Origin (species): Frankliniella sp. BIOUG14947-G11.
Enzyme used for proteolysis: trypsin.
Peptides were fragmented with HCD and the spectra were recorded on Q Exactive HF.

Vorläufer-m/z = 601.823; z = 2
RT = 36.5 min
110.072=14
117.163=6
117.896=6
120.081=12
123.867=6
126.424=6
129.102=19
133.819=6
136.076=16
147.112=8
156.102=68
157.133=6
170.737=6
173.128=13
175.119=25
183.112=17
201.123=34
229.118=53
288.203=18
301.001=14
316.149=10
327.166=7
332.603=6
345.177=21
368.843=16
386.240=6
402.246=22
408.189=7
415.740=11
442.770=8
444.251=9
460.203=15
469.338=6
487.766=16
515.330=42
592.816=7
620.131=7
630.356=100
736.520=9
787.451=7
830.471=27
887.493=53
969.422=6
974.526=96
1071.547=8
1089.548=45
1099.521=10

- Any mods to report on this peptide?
  Yes, the peptide has lactylation on K5.

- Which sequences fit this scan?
  LDSGK(lac)DLNIR (probable, 90%)

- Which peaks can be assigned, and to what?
  175.119	y(1)
288.203	y(2)
402.246	y(3)
515.330	y(4)
630.356	y(5)
830.471	y(6)
415.740	y(6)++
887.493	y(7)
444.251	y(7)++
974.526	y(8)
487.766	y(8)++
1089.548	y(9)
229.118	b(2)
316.149	b(3)
1071.547	y(9)-H2O
201.123	a(2)
592.816	p-H2O++
327.166	int(SGK(lac)-H2O)
345.177	int(SGK(lac))
460.203	int(DSGK(lac))

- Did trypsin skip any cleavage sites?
  No missed sites.

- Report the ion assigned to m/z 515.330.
  For m/z 515.330, the assignment is y(4): the last 4 residues (LNIR), charge 1+.

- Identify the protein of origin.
  Heat shock protein 83 (I6YMY2, Frankliniella occidentalis), residues 63 to 72 (other genes whose proteins hold it: 1).